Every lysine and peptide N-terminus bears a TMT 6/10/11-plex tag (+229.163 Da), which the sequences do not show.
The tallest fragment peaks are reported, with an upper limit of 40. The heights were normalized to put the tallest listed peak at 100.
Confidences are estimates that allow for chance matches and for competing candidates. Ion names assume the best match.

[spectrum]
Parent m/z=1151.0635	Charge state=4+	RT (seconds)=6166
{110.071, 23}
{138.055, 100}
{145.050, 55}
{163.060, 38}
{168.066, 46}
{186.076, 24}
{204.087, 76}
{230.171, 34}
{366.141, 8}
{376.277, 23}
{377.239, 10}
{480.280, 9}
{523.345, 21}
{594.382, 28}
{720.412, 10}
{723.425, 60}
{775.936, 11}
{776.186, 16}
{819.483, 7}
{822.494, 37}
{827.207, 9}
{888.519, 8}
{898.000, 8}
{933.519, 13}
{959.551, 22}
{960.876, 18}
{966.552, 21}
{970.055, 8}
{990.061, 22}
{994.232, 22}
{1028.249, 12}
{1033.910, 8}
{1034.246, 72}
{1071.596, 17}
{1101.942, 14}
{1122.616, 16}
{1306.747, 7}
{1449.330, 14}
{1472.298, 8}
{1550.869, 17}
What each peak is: 376.277 y1 +K, 523.345 y2 +F, 594.382 y3 +A, 723.425 y4 +E, 822.494 y5 +V, 959.551 y6 +H, 480.280 y6²⁺, 1122.616 y7 +Y, 1306.747 y9 +AL, 377.239 b1 +F, 720.412 b4 +LTE, 819.483 b5 +V, 888.519 b12²⁺, 970.055 b13²⁺ +Y, 966.552 y13-H2O²⁺, 138.055 ox HexNAc fragment, 168.066 ox HexNAc-2H2O, 186.076 ox HexNAc-H2O, 204.087 ox HexNAc, 366.141 ox HexHexNAc, 775.936 Y1⁴⁺, 1034.246 Y1³⁺, 1101.942 Y2³⁺, 1449.330 Y0²⁺, 1550.869 Y1²⁺, 110.071 immonium H, 230.171 cleaved tag, 776.186 Y1⁴⁺ isotope
Likeliest peptide: FLTEVEKN(HexNAc2Hex8)ATALYHVEAFK selected as M+1, probability 0.90
Formula: C191[13C]12H322N29[15N]3O86 | Intensity explained: 76% | Protein: Multiple inositol polyphosphate phosphatase 1 (MINPP1, Q9UNW1) | Protein positions: 235-253 | Species: Homo sapiens | Order taken from the database: L2-E4, E6-T10, A11-L12

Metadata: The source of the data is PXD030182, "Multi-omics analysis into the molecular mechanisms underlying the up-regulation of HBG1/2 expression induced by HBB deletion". Sample organism: Homo sapiens. FASP trypsin digestion, 6-plex TMT labelling, HPLC peptide fractionation, TiO2 phosphopeptide enrichment; nano-LC (EASY-nLC 1000) C18 gradient with formic acid/acetonitrile, Orbitrap Exploris 480, DDA top-15 HCD. Conditions of this sample: strain: HUDEP2; material: cells; mixed conditions: wild type and HBB knockout. The sample was digested using trypsin. The method of fragmentation was HCD.